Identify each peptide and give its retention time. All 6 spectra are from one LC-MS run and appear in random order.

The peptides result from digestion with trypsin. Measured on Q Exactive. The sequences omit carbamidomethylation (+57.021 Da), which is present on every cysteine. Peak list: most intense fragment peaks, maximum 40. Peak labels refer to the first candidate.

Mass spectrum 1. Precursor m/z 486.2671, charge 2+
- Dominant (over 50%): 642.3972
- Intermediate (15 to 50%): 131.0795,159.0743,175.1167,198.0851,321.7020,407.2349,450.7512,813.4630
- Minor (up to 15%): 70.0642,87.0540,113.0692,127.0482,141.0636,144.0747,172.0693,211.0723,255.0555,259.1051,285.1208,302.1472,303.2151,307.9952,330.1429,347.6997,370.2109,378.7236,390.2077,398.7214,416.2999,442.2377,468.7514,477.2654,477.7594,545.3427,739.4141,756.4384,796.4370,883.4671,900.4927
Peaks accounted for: 303.2151 -> y(2) +KR | 416.2999 -> y(3) +I | 545.3427 -> y(4) +E | 642.3972 -> y(5) +P | 321.7020 -> y(5) 2+ | 756.4384 -> y(6) +N | 378.7236 -> y(6) 2+ | 813.4630 -> y(7) +G | 407.2349 -> y(7) 2+ | 900.4927 -> y(8) +S | 450.7512 -> y(8) 2+ | 330.1429 -> b(4) | 739.4141 -> y(6)-NH3 | 370.2109 -> y(6)-NH3 2+ | 796.4370 -> y(7)-NH3 | 398.7214 -> y(7)-NH3 2+ | 883.4671 -> y(8)-NH3 | 442.2377 -> y(8)-NH3 2+ | 390.2077 -> b(8)-H2O 2+ | 302.1472 -> a(4) | 477.2654 -> precursor-H2O 2+ | 477.7594 -> precursor-NH3 2+ | 259.1051 -> int SGN | 70.0642 -> P immonium
First choice: ASGNPEIKR
Estimated confidence: secure
Elution time: 14.9 minutes

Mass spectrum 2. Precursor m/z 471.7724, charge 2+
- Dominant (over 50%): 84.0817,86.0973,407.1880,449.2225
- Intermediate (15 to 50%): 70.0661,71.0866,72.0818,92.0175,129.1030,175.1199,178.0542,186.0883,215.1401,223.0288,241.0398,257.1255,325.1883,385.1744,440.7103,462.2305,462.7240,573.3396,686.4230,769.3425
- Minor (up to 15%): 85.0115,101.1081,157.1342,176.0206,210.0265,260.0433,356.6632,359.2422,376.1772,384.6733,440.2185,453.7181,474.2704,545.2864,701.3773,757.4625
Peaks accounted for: 175.1199 -> y(1) +R | 359.2422 -> y(3) +AL | 474.2704 -> y(4) +D | 573.3396 -> y(5) +V | 686.4230 -> y(6) +L | 757.4625 -> y(7) +A | 186.0883 -> b(2) +AN | 257.1255 -> b(3) +A | 72.0818 -> V immonium | 86.0973 -> L/I immonium
First choice: ANALVDALR
Estimated confidence: secure
Elution time: 73.1 minutes

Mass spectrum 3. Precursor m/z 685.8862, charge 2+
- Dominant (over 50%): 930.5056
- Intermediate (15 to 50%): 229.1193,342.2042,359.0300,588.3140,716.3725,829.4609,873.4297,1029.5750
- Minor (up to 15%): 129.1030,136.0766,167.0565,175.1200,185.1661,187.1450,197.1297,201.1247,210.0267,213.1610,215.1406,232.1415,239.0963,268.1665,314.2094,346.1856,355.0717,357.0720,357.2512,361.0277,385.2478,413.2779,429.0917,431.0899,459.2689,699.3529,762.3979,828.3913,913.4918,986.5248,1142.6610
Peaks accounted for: 175.1200 -> y(1) +R | 232.1415 -> y(2) +G | 346.1856 -> y(3) +N | 459.2689 -> y(4) +L | 588.3140 -> y(5) +E | 716.3725 -> y(6) +Q | 829.4609 -> y(7) +L | 930.5056 -> y(8) +T | 1029.5750 -> y(9) +V | 1142.6610 -> y(10) +L | 229.1193 -> b(2) +LD | 342.2042 -> b(3) +L | 699.3529 -> y(6)-NH3 | 201.1247 -> a(2) | 314.2094 -> a(3) | 185.1661 -> int LV-CO | 187.1450 -> int TL-CO | 197.1297 -> int TL-H2O | 213.1610 -> int LV | 215.1406 -> int TL
First choice: LDLVTLQELNGR
Estimated confidence: secure
Elution time: 105.5 minutes

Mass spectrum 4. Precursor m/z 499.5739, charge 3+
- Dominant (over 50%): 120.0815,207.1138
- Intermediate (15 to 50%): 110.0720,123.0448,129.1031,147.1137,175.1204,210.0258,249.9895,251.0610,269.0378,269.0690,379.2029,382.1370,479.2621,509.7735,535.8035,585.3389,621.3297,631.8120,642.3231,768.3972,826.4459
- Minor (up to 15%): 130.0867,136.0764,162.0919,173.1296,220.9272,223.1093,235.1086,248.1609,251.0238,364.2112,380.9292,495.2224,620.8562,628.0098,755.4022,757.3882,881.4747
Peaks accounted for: 147.1137 -> y(1) +K | 248.1609 -> y(2) +T | 621.3297 -> y(5) +PEF | 768.3972 -> y(6) +F | 881.4747 -> y(7) +I | 509.7735 -> y(8) 2+ +H | 631.8120 -> y(10) 2+ +DE | 235.1086 -> b(2) +SF | 129.1031 -> y(1)-H2O | 130.0867 -> y(1)-NH3 | 207.1138 -> a(2) | 382.1370 -> int DEH | 495.2224 -> int DEHI | 110.0720 -> H immonium | 120.0815 -> F immonium
First choice: SFDEHIFPEFTK
Estimated confidence: secure
Elution time: 107.5 minutes

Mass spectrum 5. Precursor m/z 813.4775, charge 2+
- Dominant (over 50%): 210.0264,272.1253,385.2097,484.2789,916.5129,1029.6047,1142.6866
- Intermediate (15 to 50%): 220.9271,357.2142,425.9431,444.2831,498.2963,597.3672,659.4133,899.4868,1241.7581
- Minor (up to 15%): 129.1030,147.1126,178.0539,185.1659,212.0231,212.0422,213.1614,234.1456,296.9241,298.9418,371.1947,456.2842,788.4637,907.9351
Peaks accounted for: 147.1126 -> y(1) +K | 234.1456 -> y(2) +S | 444.2831 -> y(4) +PI | 659.4133 -> y(6) +SK | 788.4637 -> y(7) +E | 916.5129 -> y(8) +Q | 1029.6047 -> y(9) +I | 1142.6866 -> y(10) +L | 1241.7581 -> y(11) +V | 272.1253 -> b(3) +VGD | 385.2097 -> b(4) +I | 484.2789 -> b(5) +V | 597.3672 -> b(6) +L | 899.4868 -> y(8)-NH3 | 129.1030 -> a(2) | 357.2142 -> a(4) | 456.2842 -> a(5) | 185.1659 -> int IV-CO | 213.1614 -> int IV | 371.1947 -> int IQE
First choice: VGDIVLIQESKPISK
Estimated confidence: secure
Elution time: 78.4 minutes

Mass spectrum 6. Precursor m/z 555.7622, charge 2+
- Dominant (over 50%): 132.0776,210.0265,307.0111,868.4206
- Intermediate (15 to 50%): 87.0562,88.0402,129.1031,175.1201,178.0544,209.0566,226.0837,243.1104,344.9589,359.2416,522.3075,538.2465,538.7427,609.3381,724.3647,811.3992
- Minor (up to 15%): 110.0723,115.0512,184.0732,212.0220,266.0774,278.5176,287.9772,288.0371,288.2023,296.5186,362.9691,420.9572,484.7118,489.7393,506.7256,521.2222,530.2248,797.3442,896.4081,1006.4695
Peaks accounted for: 175.1201 -> y(1) +R | 288.2023 -> y(2) +L | 359.2416 -> y(3) +A | 522.3075 -> y(4) +Y | 609.3381 -> y(5) +S | 724.3647 -> y(6) +D | 811.3992 -> y(7) +S | 868.4206 -> y(8) +G | 243.1104 -> b(2) +NQ | 489.7393 -> y(9)-H2O 2+ | 226.0837 -> b(2)-NH3 | 87.0562 -> a(1) | 88.0402 -> D immonium
First choice: NQGSDSYALR
Estimated confidence: secure
Elution time: 38.8 minutes